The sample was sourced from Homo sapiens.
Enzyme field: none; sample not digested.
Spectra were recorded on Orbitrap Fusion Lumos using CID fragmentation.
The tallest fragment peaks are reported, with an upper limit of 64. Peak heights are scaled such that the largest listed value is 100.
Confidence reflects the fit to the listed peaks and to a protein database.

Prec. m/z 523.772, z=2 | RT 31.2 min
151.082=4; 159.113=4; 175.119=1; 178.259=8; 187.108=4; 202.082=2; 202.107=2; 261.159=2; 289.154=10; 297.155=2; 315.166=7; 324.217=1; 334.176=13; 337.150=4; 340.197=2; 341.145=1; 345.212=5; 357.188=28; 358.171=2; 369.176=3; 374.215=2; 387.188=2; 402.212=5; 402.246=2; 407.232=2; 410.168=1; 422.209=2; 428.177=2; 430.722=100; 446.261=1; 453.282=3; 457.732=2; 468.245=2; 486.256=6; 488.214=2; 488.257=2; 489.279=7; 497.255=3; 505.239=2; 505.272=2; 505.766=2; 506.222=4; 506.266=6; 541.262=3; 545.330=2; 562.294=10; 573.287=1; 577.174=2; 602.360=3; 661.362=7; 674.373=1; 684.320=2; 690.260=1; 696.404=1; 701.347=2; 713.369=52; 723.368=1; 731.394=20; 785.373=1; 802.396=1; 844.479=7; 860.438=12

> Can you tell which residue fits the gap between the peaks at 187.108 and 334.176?
Between the peaks lies a gap of 147.068, matching phenylalanine (F), for which the residue mass is 147.068.

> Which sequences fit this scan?
1. SVFPQNGAAR | 99%

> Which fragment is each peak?
a2 (159.11) | y1 (175.12) | b2 (187.11) | b3 (334.18) | y7^2 (357.19) | y4 (374.22) | y8-NH3^2 (422.21) | y8^2 (430.72) | y5 (488.26) | y7 (713.37) | y8 (860.44)

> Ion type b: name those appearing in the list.
b2 and b3.

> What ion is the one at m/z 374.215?
The ion y4 accounts for m/z 374.215: the last 4 residues (GAAR), charge 1+.

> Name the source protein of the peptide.
Histone acetyltransferase KAT5 (KAT5, Q92993), residues 168 to 177.